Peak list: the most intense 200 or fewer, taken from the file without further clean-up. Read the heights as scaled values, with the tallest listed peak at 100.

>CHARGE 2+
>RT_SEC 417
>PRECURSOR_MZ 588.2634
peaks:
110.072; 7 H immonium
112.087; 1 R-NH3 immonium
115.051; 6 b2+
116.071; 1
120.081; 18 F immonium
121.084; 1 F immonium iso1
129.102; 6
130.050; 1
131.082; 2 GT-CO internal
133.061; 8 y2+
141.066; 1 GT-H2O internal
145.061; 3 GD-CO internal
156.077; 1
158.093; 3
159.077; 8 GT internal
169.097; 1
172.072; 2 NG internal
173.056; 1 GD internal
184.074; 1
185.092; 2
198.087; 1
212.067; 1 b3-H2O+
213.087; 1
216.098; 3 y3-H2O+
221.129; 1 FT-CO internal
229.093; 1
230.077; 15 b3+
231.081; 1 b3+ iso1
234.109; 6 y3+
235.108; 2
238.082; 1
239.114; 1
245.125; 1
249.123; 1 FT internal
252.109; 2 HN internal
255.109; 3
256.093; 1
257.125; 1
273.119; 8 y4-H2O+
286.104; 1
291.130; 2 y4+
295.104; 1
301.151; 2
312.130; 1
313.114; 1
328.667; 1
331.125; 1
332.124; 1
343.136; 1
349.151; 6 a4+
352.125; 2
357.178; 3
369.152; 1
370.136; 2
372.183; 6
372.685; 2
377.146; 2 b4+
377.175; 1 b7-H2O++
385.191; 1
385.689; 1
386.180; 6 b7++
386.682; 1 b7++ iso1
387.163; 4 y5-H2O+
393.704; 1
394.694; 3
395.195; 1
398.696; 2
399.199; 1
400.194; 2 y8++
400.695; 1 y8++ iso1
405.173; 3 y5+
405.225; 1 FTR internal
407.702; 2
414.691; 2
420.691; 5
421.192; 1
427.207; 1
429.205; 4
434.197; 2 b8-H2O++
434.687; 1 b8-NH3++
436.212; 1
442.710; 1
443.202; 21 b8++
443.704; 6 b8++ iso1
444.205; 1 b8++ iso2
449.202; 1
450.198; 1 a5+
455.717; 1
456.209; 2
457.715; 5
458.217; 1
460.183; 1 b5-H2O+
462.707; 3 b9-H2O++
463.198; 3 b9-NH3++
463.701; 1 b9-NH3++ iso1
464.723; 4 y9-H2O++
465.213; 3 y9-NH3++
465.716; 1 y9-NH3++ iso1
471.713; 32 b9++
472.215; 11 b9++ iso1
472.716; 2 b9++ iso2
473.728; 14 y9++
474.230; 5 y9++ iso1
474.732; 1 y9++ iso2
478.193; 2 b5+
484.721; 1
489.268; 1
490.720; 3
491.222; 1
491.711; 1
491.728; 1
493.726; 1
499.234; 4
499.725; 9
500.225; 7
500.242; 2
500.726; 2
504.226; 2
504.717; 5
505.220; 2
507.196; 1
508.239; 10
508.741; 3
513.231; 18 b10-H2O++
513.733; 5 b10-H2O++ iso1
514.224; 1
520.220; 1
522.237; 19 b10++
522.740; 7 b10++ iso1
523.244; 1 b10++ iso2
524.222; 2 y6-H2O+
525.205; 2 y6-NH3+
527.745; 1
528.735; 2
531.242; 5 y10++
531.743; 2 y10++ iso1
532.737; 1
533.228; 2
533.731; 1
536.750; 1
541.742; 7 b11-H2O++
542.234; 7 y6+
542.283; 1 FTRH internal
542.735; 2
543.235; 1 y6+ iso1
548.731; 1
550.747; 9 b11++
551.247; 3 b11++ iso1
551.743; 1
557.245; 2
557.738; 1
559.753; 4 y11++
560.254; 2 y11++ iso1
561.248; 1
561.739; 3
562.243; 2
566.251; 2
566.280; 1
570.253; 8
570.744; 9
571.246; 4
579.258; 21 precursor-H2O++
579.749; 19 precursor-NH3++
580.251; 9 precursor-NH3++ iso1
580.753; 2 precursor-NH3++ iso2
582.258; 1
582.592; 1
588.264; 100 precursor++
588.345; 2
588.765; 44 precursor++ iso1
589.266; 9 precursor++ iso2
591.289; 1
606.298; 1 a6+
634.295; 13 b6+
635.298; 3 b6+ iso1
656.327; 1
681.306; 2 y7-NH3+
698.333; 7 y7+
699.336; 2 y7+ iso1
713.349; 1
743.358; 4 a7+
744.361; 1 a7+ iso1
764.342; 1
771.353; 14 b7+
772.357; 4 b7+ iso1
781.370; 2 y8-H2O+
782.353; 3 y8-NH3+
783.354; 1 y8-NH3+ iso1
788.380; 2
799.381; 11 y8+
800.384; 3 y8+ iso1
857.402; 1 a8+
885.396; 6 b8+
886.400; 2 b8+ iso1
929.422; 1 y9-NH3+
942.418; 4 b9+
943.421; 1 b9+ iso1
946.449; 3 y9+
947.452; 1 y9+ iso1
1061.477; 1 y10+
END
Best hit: GGDFTRHNGTGG (very high)
Elemental formula: C47H70N18O18
Theoretical neutral mass: 1174.5115 Da
Error: +0.6 ppm
Explained intensity: 75%
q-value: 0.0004
Protein: Peptidyl-prolyl cis-trans isomerase A (Ppia, P17742)
Species: Mus musculus
Measured neutral mass: 1174.512 Da

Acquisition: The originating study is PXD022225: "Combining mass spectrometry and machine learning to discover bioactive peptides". Origin (species): Mus musculus. Note that the peptides were measured with no protease digestion. Ion dissociation was performed by HCD.